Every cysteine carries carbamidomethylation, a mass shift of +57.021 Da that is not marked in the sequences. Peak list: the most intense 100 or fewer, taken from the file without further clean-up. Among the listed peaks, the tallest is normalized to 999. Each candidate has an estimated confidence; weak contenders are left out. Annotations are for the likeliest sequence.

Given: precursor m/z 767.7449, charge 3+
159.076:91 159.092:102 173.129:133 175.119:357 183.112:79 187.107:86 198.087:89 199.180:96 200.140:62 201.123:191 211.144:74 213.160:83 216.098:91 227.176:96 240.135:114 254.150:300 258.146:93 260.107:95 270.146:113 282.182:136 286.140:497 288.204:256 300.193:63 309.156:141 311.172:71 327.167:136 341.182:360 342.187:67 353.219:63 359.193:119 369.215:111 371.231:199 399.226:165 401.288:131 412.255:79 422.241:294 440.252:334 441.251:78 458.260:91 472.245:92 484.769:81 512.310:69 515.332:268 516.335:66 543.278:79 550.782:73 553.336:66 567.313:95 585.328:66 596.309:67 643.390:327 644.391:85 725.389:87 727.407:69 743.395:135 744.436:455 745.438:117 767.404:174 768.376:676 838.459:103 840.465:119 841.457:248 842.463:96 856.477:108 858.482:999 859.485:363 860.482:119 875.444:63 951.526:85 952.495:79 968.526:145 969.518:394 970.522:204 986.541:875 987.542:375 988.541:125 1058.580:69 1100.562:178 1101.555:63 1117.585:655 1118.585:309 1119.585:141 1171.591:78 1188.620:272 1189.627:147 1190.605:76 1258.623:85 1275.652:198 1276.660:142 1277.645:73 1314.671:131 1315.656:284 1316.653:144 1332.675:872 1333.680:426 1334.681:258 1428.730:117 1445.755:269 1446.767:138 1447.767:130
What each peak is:
- y1, 175.119
- y2, 288.204
- y3, 401.288
- y4, 515.332
- y5, 643.390
- y6, 744.436
- y7, 858.482
- y8, 986.541
- y9, 1117.585
- y10, 1188.620
- y11, 1275.652
- y12, 1332.675
- y13, 1445.755
- b2, 159.076
- b4, 359.193
- b5, 458.260
- b8, 743.395
- b9, 856.477
- y6-NH3, 727.407
- y7-H2O, 840.465
- y7-NH3, 841.457
- y8-H2O, 968.526
- y8-NH3, 969.518
- y8-H2O(2+), 484.769
- y9-NH3, 1100.562
- y9-NH3(2+), 550.782
- y10-NH3, 1171.591
- y11-NH3, 1258.623
- y12-H2O, 1314.671
- y12-NH3, 1315.656
- y13-NH3, 1428.730
- b3-H2O, 254.150
- b4-H2O, 341.182
- b5-H2O, 440.252
- b6-H2O, 553.336
- b8-H2O, 725.389
- int SI-CO, 173.129
- int SI-H2O, 183.112
- int SV, 187.107
- int NT-H2O, 198.087
- int IL-CO, 199.180
- int SI, 201.123
- int VL, 213.160
- int NT, 216.098
- int IL, 227.176
- int LGS-H2O, 240.135
- int LGS, 258.146
- int MQ, 260.107
- int ISV-H2O, 282.182
- int LGD, 286.140
- int ISV, 300.193
- int ILGS, 371.231
- int LGDI, 399.226
- b4-H2O iso1, 342.187
- b5-H2O iso1, 441.251
- y4 iso1, 516.335
- y5 iso1, 644.391
- y6 iso1, 745.438
- y7-NH3 iso1, 842.463
- y7 iso1, 859.485
- y7 iso2, 860.482
- y8-NH3 iso1, 970.522
- y8 iso1, 987.542
- y8 iso2, 988.541
- y9-NH3 iso1, 1101.555
- y9 iso1, 1118.585
- y9 iso2, 1119.585
- y10 iso1, 1189.627
- y11 iso1, 1276.660
- y12-NH3 iso1, 1316.653
- y12 iso1, 1333.680
- y12 iso2, 1334.681
- y13 iso1, 1446.767
- y13 iso2, 1447.767
Rank 1: ASISVLGDILGSAMQNTQNLLR - 99%
Formula: C97H169N29O33S
Source protein: Alpha-2-macroglobulin (LOC113922167, A0A6J2D0A8)
Residues: 947-968
Observed mass: 2300.213 Da
Residues whose order the peaks leave open: A1-S2, I3-S4, L6-D8

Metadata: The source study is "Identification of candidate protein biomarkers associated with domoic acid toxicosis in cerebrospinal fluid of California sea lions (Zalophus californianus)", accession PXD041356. The sample was taken from Zalophus californianus. Enzyme used for proteolysis: trypsin. The instrument in this experiment was Orbitrap Fusion Lumos.